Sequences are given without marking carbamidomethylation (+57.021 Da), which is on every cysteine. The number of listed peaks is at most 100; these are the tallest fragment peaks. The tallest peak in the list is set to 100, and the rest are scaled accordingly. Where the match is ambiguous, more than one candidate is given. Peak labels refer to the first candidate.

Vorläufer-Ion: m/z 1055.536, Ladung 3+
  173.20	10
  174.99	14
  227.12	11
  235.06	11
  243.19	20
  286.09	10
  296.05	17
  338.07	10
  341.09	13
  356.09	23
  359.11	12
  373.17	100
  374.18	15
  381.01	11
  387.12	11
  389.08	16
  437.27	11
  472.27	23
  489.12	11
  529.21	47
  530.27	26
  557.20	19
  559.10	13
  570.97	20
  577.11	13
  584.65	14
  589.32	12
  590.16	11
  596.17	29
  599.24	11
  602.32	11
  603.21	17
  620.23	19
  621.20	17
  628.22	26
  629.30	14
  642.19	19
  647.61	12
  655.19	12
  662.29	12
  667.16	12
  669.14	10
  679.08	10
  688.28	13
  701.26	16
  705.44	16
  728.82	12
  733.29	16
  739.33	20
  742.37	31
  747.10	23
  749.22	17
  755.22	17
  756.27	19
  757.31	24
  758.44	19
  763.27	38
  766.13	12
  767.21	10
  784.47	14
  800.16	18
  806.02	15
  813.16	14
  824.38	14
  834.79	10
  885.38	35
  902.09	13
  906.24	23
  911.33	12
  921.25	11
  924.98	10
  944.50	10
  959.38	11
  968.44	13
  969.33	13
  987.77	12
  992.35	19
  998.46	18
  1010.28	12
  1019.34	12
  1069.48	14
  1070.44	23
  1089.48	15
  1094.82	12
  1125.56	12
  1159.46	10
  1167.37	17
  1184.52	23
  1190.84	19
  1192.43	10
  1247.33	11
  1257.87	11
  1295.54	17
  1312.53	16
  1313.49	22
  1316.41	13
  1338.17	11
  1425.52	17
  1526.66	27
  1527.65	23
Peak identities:
y1 174.99
b4-H2O 341.09
y3-NH3 356.09
b4 359.11
y3 373.17
y3 isotope 374.18
y4 472.27
y5 529.21
b6-H2O 603.21
y6 628.22
y6 isotope 629.30
y7-NH3 739.33
y7 756.27
b15(2+) 763.27
y8 885.38
y9 998.46
y10 1069.48
y11 1184.52
y12-NH3 1295.54
y12 1312.53
y13 1425.52
y14 1526.66
y14 isotope 1527.65
Peptide matches: {"ATADYVGM(ox)IATVMNAITLQDALEQVGVPTR": 0.65, "ATADYVGMIATVM(ox)NAITLQDALEQVGVPTR": 0.35}
Source protein: Uridylate kinase (pyrH, Q10Y48)
Location: 70-99
Species: Trichodesmium erythraeum

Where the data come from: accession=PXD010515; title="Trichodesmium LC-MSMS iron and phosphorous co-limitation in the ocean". This one is from Trichodesmium erythraeum IMS101. Sample details: strain: IMS101. Proteolysis was carried out with trypsin. Instrument for these spectra: Orbitrap Fusion. Expect fragment mass errors of up to 0.5 m/z.